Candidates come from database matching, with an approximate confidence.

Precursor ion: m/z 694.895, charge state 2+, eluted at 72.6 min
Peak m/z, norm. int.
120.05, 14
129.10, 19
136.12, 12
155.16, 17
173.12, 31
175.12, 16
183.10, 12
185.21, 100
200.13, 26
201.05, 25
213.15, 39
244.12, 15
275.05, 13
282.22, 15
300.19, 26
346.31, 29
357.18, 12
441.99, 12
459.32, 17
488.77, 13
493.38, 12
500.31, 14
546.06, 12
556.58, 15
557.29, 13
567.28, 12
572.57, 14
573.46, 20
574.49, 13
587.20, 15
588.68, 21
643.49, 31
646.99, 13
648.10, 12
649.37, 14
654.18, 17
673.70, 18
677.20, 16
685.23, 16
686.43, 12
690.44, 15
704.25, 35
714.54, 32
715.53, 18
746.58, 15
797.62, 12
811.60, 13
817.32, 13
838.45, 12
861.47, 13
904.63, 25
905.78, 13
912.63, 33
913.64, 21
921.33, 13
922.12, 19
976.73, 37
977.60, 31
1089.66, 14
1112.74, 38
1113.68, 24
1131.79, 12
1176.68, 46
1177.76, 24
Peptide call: VISLDM(ox)AALIAGAK
Est. probability: 99%
Other contenders: none
Formula: C61H109N15O19S | Share of listed intensity explained: 43% | Backbone bonds with an ion: 9 of 13 | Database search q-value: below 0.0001 | From protein: ClpB, putative (TGME49_275690, S8FDW1) | Observed mass: 1387.775 Da | Order not fixed by the main ion series: V1-I2, A11-K14
Assignments:
- y4, 346.31
- y5 +I, 459.32
- y6 +L, 572.57
- y7 +A, 643.49
- y8 +A, 714.54
- y9 +M(ox), 861.47
- y10 +D, 976.73
- y11 +L, 1089.66
- y12 +S, 1176.68
- b2 +VI, 213.15
- b3 +S, 300.19
- b7, 746.58
- y2-H2O, 200.13
- b3-H2O, 282.22
- b9-H2O, 912.63
- a2, 185.21
- a5, 500.31
- y8 13C, 715.53
- b9-H2O 13C, 913.64
- y12 13C, 1177.76

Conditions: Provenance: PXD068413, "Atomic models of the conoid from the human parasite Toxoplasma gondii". Organism: Toxoplasma gondii. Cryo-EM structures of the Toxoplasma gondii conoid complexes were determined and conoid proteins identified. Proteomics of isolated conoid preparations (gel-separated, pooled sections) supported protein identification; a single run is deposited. Isolated conoid preparation run on 12% Bis-Tris SDS-PAGE, lanes cut into three sections and pooled, in-gel trypsin digestion; 2 h gradient on C18 CSH nanocolumn, Orbitrap Eclipse OT-IT-HCD. Protein digestion was performed with trypsin. The instrument in this experiment was Orbitrap Eclipse. Fragment masses are of low resolution, good to about 0.5 m/z.